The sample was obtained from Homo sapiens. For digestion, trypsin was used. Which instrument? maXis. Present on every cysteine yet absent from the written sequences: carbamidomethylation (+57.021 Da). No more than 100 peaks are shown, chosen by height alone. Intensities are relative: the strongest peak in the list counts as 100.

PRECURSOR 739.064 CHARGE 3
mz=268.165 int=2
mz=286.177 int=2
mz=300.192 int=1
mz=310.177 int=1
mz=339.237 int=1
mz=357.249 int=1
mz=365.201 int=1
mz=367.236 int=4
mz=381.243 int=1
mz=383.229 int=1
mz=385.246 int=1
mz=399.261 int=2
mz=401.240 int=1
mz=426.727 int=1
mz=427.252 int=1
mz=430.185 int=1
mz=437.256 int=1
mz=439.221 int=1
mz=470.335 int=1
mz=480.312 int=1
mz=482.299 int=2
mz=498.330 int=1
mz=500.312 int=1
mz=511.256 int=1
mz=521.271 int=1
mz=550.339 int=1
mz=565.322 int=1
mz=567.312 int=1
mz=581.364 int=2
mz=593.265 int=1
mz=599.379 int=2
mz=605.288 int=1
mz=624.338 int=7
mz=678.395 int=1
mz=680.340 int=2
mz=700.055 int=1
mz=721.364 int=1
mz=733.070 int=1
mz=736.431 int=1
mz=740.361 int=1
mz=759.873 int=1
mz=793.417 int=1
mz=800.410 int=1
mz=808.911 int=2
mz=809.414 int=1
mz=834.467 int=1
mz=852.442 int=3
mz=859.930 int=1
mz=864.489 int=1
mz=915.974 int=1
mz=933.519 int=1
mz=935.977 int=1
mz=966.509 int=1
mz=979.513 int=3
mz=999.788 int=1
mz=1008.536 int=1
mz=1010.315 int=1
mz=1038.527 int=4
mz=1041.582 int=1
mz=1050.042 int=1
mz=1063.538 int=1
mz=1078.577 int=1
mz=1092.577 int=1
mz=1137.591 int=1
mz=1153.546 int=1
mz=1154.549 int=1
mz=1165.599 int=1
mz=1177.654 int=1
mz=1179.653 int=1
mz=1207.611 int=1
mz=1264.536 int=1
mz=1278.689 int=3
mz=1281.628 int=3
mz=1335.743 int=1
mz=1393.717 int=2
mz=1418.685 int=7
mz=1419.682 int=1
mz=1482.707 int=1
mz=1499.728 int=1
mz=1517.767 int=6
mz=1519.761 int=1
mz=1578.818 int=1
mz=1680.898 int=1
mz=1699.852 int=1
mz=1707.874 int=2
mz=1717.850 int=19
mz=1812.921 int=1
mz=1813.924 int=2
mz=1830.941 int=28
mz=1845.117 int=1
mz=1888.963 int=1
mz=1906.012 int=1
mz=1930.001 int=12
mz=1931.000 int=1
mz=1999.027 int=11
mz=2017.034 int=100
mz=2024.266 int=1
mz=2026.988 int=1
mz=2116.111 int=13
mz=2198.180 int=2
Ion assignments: 268.17 b3-H2O | 286.18 b3 | 300.19 int(SVL) | 310.18 y2 | 357.25 a4 | 367.24 b4-H2O | 385.25 b4 | 399.26 int(VSVL) | 401.24 int(SVLT) | 426.73 y7^2 | 439.22 y3 | 470.34 a5 | 480.31 b5-H2O | 498.33 b5 | 511.26 y8-NH3^2 | 567.31 y4 | 581.36 b6-H2O | 599.38 b6 | 624.34 y5 | 733.07 prec-H2O^3 | 808.91 y13^2 | 809.41 y13^2 M+1 | 852.44 y7 | 915.97 y15^2 | 1038.53 y8 | 1050.04 y18-NH3^2 | 1153.55 y9 | 1154.55 y9 M+1 | 1177.65 b11 | 1281.63 y10 | 1418.69 y11 | 1419.68 y11 M+1 | 1499.73 y12-H2O | 1699.85 y14-H2O | 1717.85 y14 | 1812.92 y15-H2O | 1813.92 y15-NH3 | 1830.94 y15 | 1888.96 b17-NH3 | 1906.01 b17 | 1930.00 y16 | 1931.00 y16 M+1 | 1999.03 y17-H2O | 2017.03 y17 | 2116.11 y18
Candidates, best first: {"VVSVLTVVHQDWLN(deam)GKEYK": "98%"}
Intensity explained: 83%
Bond coverage: 15 of 18
Source protein: Immunoglobulin heavy constant gamma 2 (IGHG2, P01859)
Protein positions: 181-199
Species: Homo sapiens
Observed mass: 2214.170 Da